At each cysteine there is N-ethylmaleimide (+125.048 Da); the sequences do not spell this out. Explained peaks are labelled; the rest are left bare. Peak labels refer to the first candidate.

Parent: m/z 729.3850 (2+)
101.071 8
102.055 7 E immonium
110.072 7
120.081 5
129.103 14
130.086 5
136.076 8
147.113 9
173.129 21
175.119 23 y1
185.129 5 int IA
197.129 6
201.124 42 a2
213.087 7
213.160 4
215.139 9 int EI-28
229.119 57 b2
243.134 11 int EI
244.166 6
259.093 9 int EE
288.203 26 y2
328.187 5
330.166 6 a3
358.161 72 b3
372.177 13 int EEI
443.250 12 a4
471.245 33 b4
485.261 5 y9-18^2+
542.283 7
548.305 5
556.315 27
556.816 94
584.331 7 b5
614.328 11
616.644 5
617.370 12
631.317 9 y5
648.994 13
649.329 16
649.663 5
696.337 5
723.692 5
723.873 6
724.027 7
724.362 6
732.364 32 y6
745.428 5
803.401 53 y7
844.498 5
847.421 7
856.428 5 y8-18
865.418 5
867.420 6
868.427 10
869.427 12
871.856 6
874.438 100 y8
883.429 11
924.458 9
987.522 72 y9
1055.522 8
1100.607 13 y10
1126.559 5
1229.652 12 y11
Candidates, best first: {"VEEIIAATNNDIR": "99%"}
Mods: none
Chemical formula: C61H104N18O23
Calculated monoisotopic mass: 1456.7522 Da
Precursor mass error: +2.2 ppm
Explained intensity: 60%
Bonds covered: 9 of 12
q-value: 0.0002
Species: Drosophila melanogaster
Observed mass: 1456.755 Da
Residues the ladder does not order: V1-E2, N9-D11

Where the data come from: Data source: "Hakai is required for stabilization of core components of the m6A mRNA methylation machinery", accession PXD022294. Derived from Drosophila melanogaster. Sample conditions: strain: S2R+; material: cells; genotype: control knockdown (lacZ dsRNA). Protein cleavage by trypsin. Acquisition details: instrument Q Exactive Plus, fragmentation HCD.